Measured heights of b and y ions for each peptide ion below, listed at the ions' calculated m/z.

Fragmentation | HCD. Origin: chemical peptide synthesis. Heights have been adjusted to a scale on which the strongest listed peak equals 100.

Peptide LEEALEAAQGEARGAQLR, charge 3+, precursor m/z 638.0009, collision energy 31
175.1190 7 y1
243.1339 46 b2
372.1765 13 b3
386.2328 7 y7(2+)
443.2137 11 b4
450.7541 1 y8(2+)
479.2649 7 y9(2+)
543.2941 9 y10(2+)
544.3202 3 y5
556.2977 1 b5
578.8127 25 y11(2+)
614.3312 61 y12(2+)
678.8525 87 y13(2+)
735.3946 64 y14(2+)
770.9131 60 y15(2+)
835.4344 100 y16(2+)
899.9557 21 y17(2+)

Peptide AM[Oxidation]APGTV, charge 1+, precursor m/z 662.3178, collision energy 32
219.0798 29 b2
219.1339 11 y2
276.1554 5 y3
290.1169 17 b3
373.2082 100 y4
444.1911 2 b5
444.2453 37 y5
545.2388 4 b6

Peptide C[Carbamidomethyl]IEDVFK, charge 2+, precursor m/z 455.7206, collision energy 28
147.1128 17 y1
274.1220 16 b2
294.1812 24 y2
375.7053 1 y6(2+)
393.2496 14 y3
403.1646 3 b3
508.2766 16 y4
518.1915 9 b4
617.2599 3 b5
637.3192 100 y5
750.4033 19 y6

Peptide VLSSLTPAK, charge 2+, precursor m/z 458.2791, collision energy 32
147.1128 9 y1
213.1598 26 b2
218.1499 5 y2
300.1918 3 b3
315.2027 84 y3
416.2504 15 y4
529.3344 3 y5
616.3665 14 y6
703.3985 100 y7
816.4825 16 y8